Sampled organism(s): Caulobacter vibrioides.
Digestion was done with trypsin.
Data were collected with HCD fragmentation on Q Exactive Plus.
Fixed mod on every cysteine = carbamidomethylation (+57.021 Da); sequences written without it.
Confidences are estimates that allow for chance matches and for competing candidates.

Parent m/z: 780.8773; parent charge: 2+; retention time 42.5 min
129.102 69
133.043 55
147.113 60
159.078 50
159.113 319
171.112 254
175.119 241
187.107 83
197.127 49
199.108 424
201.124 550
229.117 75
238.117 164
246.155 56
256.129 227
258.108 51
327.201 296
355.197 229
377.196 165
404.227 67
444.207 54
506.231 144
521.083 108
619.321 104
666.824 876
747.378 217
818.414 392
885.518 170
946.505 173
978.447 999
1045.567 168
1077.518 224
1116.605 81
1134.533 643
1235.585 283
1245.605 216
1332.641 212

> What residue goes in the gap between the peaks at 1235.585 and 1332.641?
That is a gap of 97.056, so it matches proline (P) (residue mass 97.053).

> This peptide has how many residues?
Residue count: 14.

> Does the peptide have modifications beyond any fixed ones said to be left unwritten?
None to report.

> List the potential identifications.
DLPTGVCAQIEMAR [0.99]

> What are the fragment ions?
175.119 = y1 | 246.155 = y2 | 377.196 = y3 | 506.231 = y4 | 619.321 = y5 | 747.378 = y6 | 818.414 = y7 | 978.447 = y8 | 1077.518 = y9 | 1134.533 = y10 | 1235.585 = y11 | 1332.641 = y12 | 666.824 = y12(2+) | 229.117 = b2 | 201.124 = a2 | 159.078 = TG internal | 171.112 = PT-CO internal | 199.108 = PT internal | 238.117 = PTG-H2O internal | 256.129 = PTG internal | 355.197 = PTGV internal | 133.043 = immonium C(cam)
Likely co-fragmented peptide: SVQEAVELQTAWAK (2+), giving 147.113 = y1 | 187.107 = b2 | 404.227 = y3 | 444.207 = b4 | 1045.567 = y9 | 1116.605 = y10